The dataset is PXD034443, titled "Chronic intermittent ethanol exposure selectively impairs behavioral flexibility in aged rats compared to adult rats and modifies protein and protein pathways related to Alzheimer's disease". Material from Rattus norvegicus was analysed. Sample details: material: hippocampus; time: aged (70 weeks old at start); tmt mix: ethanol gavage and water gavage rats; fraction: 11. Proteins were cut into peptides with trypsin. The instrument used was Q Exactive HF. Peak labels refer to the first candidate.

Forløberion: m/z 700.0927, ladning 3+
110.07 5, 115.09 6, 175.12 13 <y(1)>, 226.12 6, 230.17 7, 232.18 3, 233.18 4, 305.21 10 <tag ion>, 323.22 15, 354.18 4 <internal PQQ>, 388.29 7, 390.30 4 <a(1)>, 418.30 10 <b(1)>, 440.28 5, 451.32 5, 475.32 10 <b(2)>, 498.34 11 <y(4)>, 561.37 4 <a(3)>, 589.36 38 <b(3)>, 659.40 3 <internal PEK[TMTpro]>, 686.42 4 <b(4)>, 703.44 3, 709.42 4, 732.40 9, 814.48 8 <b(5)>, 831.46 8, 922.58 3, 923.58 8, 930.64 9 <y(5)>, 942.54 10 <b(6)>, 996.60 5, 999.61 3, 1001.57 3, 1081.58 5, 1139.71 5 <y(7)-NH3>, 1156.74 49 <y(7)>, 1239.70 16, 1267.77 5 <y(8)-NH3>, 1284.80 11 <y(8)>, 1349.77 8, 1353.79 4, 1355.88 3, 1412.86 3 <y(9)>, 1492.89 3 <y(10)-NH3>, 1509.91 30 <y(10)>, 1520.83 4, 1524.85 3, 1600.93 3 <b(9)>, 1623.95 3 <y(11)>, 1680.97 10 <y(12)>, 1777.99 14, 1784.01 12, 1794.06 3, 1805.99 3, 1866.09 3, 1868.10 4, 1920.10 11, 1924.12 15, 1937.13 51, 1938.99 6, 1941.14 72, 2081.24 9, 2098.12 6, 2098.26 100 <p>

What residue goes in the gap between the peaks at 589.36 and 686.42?
Between the peaks lies a gap of 97.06, matching proline (P), for which the residue mass is 97.05.

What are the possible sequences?
[TMTpro]-LGNPQQPEK[TMTpro]PLIR
Reliability: 99%
Runners-up: none

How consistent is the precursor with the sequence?
The theoretical m/z is 700.0925, which gives an error of +0.3 ppm.

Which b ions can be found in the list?
b1, b2, b3, b4, b5, b6 and b9.

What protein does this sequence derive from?
Double-strand break repair protein MRE11 (Mre11, Q9JIM0), residues 352 to 364.

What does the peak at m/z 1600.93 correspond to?
m/z 1600.93 is labelled b(9), which refers to the first 9 residues (LGNPQQPEK), charge 1+.